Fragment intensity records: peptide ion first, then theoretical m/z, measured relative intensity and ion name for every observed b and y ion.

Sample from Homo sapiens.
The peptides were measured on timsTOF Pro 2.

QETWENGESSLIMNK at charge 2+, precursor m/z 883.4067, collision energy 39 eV
258.108 375 b2
261.156 999 y2
359.156 442 b3
392.196 533 y3
505.280 388 y4
545.235 369 b4
618.364 303 y5
674.278 636 b5
705.396 297 y6
788.321 67 b6
792.428 139 y7
845.342 272 b7
921.471 218 y8
978.492 242 y9
1061.417 497 b9
1092.535 478 y10
1221.578 260 y11
1261.533 339 b11
1407.657 200 y12
1508.705 309 y13

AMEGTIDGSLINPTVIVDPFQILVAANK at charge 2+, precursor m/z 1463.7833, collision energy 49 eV
332.193 662 y3
502.298 999 y5
603.281 400 b6
718.308 912 b7
856.525 350 y8
862.361 462 b9
975.445 624 b10
1088.529 125 b11
1100.646 849 y10
1202.572 687 b12
1427.826 587 y13
1499.741 512 b15

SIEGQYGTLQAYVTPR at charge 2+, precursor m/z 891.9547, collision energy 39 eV
373.219 610 y3
515.246 599 b5
635.351 652 y5
678.309 558 b6
706.388 999 y6
735.331 768 b7
834.447 473 y7
836.378 547 b8
947.531 221 y8
949.463 95 b9
1077.521 252 b10
1105.600 421 y10
1268.663 105 y11
1311.622 536 b12

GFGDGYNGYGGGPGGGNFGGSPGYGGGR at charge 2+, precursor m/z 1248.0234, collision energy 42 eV
597.230 695 b6
663.321 999 y7
750.353 640 y8
768.295 391 b8
864.396 304 y10
931.358 239 b9
1011.464 586 y11
1199.475 456 b13
1239.550 500 y14
1507.667 98 y18

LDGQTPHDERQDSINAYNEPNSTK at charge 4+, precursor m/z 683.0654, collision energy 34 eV
229.118 730 b2
414.198 390 b4
449.235 531 y4
546.288 64 y5
575.268 999 b10++
669.320 248 y12++
675.331 354 y6
740.327 475 b13++
789.374 475 y7
796.869 376 b14++
853.890 376 b15++
889.409 468 b16++
952.437 432 y8
990.948 354 y17++
1108.004 397 y19++
1137.517 425 y10

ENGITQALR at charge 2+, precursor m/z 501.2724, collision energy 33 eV
359.240 590 y3
487.299 355 y4
515.246 513 b5
588.346 999 y5
701.430 268 y6
758.452 246 y7
872.495 180 y8

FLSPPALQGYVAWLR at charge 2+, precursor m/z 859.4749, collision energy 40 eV
261.160 999 b2
348.192 948 b3
474.282 452 y3
545.319 282 y4
613.334 538 b6
644.388 700 y5
726.419 444 b7
854.477 726 b8
864.473 162 y7
992.531 452 y8
1105.615 282 y9
1173.630 154 b11
1176.652 316 y10
1273.705 401 y11
1457.790 196 y13

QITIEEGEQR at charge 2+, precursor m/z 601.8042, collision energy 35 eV
242.150 618 b2
489.242 590 y4
618.284 999 y5
747.327 854 y6
860.411 618 y7
961.458 990 y8

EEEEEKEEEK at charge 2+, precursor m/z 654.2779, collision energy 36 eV
388.135 671 b3
534.241 699 y4
646.220 999 b5
662.336 885 y5
774.315 856 b6
791.378 685 y6
903.358 757 b7
920.421 799 y7
1032.400 385 b8
1049.463 970 y8

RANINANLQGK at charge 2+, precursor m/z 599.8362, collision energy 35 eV
332.193 999 y3
445.277 400 y4
455.272 344 b4
569.315 839 b5
640.353 687 b6
744.400 168 y7
754.395 344 b7
867.480 320 b8
995.538 559 b9
1052.560 352 b10